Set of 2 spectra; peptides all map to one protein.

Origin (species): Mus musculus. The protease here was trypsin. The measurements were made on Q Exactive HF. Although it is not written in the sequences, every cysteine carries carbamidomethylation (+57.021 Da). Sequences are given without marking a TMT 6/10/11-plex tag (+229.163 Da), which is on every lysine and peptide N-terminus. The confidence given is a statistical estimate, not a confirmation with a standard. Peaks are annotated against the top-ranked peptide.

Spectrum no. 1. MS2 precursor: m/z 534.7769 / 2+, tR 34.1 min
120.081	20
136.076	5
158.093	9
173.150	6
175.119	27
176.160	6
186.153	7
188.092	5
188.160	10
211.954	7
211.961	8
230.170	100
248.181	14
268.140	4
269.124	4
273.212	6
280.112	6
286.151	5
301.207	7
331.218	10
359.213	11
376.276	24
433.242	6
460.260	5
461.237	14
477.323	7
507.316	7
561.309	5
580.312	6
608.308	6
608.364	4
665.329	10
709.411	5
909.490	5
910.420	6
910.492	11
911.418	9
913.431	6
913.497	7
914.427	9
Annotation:
175.119,y1 +R
301.207,b1 +A
461.237,b2 +C
608.308,b3 +F
665.329,b4 +G
158.093,y1-NH3
286.151,y2-NH3
273.212,a1
433.242,a2
580.312,a3
120.081,Imm-F
230.170,whole tag
Shortlist:
1. ACFGTQR | 95%

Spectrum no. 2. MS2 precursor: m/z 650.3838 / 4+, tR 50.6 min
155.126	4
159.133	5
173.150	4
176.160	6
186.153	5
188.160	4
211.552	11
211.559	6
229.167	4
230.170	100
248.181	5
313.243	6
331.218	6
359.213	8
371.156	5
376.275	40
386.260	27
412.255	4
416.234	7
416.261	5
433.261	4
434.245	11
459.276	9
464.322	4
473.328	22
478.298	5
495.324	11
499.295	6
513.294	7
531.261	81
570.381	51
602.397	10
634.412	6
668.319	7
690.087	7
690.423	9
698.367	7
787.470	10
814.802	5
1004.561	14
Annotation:
376.275,y1 +K
473.328,y2 +P
570.381,y3 +P
464.322,y4^2+ +K
602.397,y6^2+ +YL
787.470,y10^2+
690.087,y12^3+ +HK
359.213,b1 +E
416.234,b2 +G
531.261,b3 +N[+0.9840]
668.319,b4 +H
513.294,b5^2+ +K
698.367,b9^2+
331.218,a1
371.156,internal-PGTD
495.324,internal-HK
634.412,internal-YLK
230.170,whole tag
690.423,y12^3+ M+1
Shortlist:
1. EGN[+0.9840]HKPGTDYLKPPK | 99%

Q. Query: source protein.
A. Arginase-1 (Arg1, Q61176).

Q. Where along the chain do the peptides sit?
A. ACFGTQR (302-308), EGNHKPGTDYLKPPK (309-323).

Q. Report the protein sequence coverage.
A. They account for 22 of the protein's 323 residues (7%).